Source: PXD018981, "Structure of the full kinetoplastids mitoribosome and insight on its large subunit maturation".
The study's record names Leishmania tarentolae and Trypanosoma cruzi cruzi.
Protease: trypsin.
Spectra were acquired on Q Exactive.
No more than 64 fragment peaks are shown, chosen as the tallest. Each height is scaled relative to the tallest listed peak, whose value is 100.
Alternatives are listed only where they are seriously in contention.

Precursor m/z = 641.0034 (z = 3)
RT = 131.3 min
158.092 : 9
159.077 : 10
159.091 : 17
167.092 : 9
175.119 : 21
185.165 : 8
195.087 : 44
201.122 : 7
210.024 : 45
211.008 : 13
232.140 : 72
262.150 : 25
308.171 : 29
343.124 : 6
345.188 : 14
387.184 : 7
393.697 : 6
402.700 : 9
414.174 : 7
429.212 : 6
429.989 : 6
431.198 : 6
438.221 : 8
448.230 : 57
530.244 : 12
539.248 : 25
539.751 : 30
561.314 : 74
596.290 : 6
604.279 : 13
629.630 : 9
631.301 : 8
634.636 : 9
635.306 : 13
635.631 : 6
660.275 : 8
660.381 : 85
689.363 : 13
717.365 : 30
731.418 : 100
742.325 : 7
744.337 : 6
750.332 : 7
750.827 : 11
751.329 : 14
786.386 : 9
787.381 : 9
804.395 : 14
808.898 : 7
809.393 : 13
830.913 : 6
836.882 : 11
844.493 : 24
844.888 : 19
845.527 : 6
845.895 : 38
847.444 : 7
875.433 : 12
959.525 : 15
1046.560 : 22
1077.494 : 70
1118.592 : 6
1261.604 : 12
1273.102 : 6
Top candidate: FGRENLSASDLAVLWSR, 0.99
Modified residues: none
Elemental formula: C85H133N25O26
Calculated mass: 1919.9854 Da
Precursor error: +1.6 ppm
Explained intensity: 62%
Backbone bonds with an ion: 12 of 16
Order taken from the database: F1-N5
Explained peaks: 158.092 is y1-NH3, 159.077 is int. SA, 159.091 is imm(W), 175.119 is y1, 201.122 is int. LS, 262.150 is y2, 387.184 is int. ASDL, 393.697 is b7-H2O²⁺, 402.700 is b7²⁺, 429.212 is b8-H2O²⁺, 431.198 is y3-NH3, 438.221 is b8²⁺, 448.230 is y3, 530.244 is b10-H2O²⁺, 539.248 is b10²⁺, 539.751 is b10²⁺+i, 561.314 is y4, 604.279 is b5, 631.301 is b12²⁺, 660.381 is y5, 717.365 is b6, 731.418 is y6, 786.386 is b7-H2O, 787.381 is b7-NH3, 804.395 is b7, 844.493 is y7, 847.444 is a8, 875.433 is b8, 959.525 is y8, 1046.560 is y9, 1077.494 is b10, 1261.604 is b12